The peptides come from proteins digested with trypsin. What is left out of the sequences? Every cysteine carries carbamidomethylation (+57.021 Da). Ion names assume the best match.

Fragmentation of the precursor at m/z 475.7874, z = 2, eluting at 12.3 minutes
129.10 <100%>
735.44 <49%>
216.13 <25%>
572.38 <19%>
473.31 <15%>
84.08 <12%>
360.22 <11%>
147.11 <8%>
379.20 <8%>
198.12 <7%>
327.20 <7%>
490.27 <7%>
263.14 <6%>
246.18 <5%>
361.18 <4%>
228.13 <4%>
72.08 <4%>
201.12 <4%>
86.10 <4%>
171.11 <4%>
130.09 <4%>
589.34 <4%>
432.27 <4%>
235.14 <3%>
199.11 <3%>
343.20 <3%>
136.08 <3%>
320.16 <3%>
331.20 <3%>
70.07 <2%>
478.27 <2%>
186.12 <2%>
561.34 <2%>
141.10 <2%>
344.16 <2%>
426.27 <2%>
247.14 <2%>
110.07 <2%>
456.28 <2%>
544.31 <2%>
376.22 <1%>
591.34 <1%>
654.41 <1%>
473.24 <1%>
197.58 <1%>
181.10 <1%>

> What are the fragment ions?
147.11: y1
246.18: y2
360.22: y3
473.31: y4
572.38: y5
735.44: y6
432.27: y7^2
216.13: b2
379.20: b3
478.27: b4
591.34: b5
129.10: y1-H2O
130.09: y1-NH3
343.20: y3-NH3
456.28: y4-NH3
198.12: b2-H2O
199.11: b2-NH3
361.18: b3-H2O
228.13: internal IN
235.14: internal YV-CO
263.14: internal YV
327.20: internal VIN
376.22: internal YVI
426.27: internal VINV
490.27: internal YVIN
72.08: V immonium
84.08: K-NH3 immonium
86.10: L/I immonium
136.08: Y immonium

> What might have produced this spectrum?
#1 SKYVINVK: near certain, 99%

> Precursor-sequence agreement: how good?
The m/z should be 475.7871 in theory, so the error is +0.6 ppm.

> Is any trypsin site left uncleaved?
Number missed: 1, directly after K2.

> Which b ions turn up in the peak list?
b2, b3, b4 and b5.

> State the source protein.
26S proteasome regulatory subunit 7 homolog (SMACR_00604, A0A8S8ZNW1), residues 115 to 122.